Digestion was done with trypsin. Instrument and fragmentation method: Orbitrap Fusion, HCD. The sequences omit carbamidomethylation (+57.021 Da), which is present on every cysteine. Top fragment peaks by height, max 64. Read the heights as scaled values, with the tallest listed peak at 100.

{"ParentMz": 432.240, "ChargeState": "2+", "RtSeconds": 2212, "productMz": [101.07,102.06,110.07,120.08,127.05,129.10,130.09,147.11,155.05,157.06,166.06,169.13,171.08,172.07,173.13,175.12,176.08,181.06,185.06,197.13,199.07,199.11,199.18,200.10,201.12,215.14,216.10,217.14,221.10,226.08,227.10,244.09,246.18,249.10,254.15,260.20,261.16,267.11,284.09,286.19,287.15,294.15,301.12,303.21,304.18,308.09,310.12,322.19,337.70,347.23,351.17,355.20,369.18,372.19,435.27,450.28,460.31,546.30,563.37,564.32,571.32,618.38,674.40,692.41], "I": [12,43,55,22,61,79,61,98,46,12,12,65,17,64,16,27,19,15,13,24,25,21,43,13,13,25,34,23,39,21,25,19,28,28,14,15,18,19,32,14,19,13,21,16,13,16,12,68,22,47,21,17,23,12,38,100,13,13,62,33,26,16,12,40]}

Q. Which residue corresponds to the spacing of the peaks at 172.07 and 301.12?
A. The difference is 129.05, which corresponds to glutamate (E), residue mass 129.04.

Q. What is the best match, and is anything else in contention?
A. GNEIFRK (confident, 99%)

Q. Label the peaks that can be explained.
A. 147.11 (y1), 303.21 (y2), 450.28 (y3), 563.37 (y4), 692.41 (y5), 172.07 (b2), 301.12 (b3), 129.10 (y1-H2O), 130.09 (y1-NH3), 286.19 (y2-NH3), 674.40 (y5-H2O), 337.70 (y5-H2O++), 155.05 (b2-NH3), 284.09 (b3-NH3), 546.30 (internal EIFR), 102.06 (Imm-E), 120.08 (Imm-F)

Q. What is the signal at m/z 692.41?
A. The signal at m/z 692.41 corresponds to y5, namely the last 5 residues (EIFRK), charge 1+.

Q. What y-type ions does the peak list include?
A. y1, y2, y3, y4 and y5.